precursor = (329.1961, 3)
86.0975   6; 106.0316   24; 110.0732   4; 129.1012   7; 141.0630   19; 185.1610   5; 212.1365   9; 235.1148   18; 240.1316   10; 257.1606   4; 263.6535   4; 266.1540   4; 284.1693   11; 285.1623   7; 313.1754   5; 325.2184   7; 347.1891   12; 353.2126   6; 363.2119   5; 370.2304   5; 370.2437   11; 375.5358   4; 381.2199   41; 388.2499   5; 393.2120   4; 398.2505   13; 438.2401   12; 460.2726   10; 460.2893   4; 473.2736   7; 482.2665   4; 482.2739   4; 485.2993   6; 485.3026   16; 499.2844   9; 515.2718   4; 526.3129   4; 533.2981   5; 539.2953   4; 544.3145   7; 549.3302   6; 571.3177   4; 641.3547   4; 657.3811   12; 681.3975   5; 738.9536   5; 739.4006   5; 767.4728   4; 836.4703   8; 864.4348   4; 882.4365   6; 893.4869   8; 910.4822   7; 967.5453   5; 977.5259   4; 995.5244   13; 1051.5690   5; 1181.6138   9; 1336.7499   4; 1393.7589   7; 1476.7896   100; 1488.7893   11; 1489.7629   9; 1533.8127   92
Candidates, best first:
* (+57.02)-RAIQIAEK | 25%
* something else | 75%
Neutral mass: 984.566 Da
Assignments: 86.0975 is Imm-L/I; 129.1012 is y1-H2O; 263.6535 is b4++; 285.1623 is b2; 347.1891 is y3; 381.2199 is b3-NH3; 398.2505 is b3; 460.2726 is y4; 526.3129 is b4; 571.3177 is y5-NH3

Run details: The sample: organism: Helicobacter pylori. Proteins were subjected to digestion with trypsin.